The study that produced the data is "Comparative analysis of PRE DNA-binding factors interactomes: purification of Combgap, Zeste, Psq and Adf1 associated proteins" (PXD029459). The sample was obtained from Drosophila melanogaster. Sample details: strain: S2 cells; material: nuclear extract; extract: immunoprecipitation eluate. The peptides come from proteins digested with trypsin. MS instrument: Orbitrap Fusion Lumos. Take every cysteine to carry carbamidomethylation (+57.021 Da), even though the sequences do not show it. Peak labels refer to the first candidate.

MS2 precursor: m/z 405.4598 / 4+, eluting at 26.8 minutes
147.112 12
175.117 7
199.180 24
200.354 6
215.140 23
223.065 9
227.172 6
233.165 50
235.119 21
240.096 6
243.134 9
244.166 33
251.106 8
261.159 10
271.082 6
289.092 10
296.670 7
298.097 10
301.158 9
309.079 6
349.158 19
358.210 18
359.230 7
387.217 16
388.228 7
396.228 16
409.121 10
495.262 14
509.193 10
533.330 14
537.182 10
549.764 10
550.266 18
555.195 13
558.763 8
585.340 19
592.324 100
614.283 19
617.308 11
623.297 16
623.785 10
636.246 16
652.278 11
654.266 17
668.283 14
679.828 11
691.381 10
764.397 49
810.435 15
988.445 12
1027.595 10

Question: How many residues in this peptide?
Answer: A total of 13 residues.

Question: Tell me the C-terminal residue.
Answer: Residue: lysine (K).

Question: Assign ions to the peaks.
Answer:
147.112	y(1) +K
244.166	y(2) +P
358.210	y(3) +N
495.262	y(4) +H
592.324	y(5) +P
691.381	y(6) +V
558.763	y(9)^2 +QCH
623.297	y(10)^2 +E
679.828	y(11)^2 +L
261.159	b(2) +FL
550.266	y(9)-NH3^2
614.283	y(10)-H2O^2
233.165	a(2)
215.140	LE-CO internal
235.119	PH internal
243.134	LE internal
298.097	CH internal
349.158	PHN internal
555.195	EQCH internal

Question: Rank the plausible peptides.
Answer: FLLEQCHVPHNPK
Est. probability: 99%

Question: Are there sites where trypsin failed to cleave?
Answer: Missed cleavages: none.

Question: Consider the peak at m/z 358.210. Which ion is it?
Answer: The ion observed at m/z 358.210 is y(3). It represents the last 3 residues (NPK), charge 1+.

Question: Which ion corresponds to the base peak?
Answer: The peak at m/z 592.324 is the ion y(5), which here means the last 5 residues (PHNPK), charge 1+.